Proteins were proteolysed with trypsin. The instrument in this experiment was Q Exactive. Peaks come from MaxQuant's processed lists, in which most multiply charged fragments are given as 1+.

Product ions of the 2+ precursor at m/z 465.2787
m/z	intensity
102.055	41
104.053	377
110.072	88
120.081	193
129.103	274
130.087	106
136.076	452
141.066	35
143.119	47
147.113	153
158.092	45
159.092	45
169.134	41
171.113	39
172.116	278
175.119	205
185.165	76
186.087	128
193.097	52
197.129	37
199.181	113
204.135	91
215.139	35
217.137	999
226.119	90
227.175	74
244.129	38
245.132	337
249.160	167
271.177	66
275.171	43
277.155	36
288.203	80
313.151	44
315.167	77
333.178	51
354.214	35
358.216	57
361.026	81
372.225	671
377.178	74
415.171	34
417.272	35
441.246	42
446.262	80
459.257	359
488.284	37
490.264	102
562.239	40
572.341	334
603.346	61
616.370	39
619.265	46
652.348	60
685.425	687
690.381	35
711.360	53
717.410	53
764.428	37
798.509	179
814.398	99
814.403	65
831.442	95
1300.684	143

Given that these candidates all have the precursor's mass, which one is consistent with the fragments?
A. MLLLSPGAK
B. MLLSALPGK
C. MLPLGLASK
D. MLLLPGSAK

Pick A, MLLLSPGAK.

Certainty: high, 99%
Fragment annotation: 104.053 is imm M; 129.103 is y1-18; 130.087 is y1-17; 147.113 is y1; 199.181 is int. LL-28; 217.137 is a2; 226.119 is int. PGA; 227.175 is int. LL; 245.132 is b2; 275.171 is y3; 313.151 is int. SPGA; 354.214 is y4-18; 358.216 is b3; 372.225 is y4; 441.246 is y5-18; 459.257 is y5; 572.341 is y6; 685.425 is y7; 798.509 is y8